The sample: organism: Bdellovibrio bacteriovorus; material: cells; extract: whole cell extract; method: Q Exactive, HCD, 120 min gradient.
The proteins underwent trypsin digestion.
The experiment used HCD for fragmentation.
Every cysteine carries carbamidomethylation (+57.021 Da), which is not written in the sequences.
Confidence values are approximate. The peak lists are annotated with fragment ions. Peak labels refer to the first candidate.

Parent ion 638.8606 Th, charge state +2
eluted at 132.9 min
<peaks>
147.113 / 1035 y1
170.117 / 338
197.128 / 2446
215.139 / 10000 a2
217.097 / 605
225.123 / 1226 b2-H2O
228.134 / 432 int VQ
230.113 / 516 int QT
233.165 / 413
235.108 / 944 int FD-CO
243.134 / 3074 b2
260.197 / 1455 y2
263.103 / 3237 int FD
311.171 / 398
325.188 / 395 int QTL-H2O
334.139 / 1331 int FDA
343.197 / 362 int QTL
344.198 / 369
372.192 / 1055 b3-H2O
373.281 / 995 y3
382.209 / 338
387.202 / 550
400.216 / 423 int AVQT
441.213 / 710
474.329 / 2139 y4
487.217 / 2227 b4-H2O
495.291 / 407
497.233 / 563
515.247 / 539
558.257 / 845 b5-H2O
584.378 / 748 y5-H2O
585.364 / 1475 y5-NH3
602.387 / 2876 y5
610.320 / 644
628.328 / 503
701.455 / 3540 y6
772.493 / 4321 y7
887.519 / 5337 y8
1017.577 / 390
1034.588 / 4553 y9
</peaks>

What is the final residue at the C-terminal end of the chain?
Residue: lysine (K).

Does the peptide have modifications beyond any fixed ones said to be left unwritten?
No.

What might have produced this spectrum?
ELFDAVQTLLK - confident, 99%